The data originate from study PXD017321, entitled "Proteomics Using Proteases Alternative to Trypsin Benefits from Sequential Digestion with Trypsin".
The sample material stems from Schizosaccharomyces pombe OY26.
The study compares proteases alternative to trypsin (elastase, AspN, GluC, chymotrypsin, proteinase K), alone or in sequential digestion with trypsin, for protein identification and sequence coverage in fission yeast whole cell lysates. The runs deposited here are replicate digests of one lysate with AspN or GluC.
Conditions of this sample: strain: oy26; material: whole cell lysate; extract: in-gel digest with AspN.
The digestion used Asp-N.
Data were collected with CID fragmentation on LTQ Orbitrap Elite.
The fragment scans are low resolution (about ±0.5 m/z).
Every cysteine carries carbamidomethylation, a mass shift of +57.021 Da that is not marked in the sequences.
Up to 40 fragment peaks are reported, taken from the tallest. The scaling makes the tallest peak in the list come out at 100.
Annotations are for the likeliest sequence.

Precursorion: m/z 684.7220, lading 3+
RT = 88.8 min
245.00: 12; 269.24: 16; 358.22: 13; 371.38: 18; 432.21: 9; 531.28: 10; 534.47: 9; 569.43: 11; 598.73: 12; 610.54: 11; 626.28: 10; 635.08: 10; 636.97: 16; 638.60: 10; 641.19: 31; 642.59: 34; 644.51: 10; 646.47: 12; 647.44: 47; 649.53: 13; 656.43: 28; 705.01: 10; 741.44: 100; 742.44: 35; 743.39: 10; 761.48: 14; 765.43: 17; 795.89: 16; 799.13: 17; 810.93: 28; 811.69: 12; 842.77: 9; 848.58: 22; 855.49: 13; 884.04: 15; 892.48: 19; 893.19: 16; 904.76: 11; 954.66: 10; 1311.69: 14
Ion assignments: y2 +HL = 269.24 | y3 +Y = 432.21 | y4 +V = 531.28 | y5 +I = 644.51 | y16 2+ = 904.76 | y17 3+ +Q[Deamidated] = 646.47 | b2 +DQ[Deamidated] = 245.00 | b3 +I = 358.22 | b13 2+ = 705.01 | b14 2+ +I = 761.48 | b15 2+ +V = 810.93 | b16 2+ +Y = 892.48 | b17 3+ +H = 641.19 | b10-H2O 2+ = 569.43 | b6 2+ or y6 2+ = 371.38 | b12-H2O 2+ or y12-H2O 2+ = 647.44 | y12 2+ or b12 2+ = 656.43 | y6 or b6 = 741.44 | y12 or b12 = 1311.69
Proposed peptides:
1. DQ[Deamidated]IVKRELATGVPIVYHL (0.50)
Observed mass: 2051.144 Da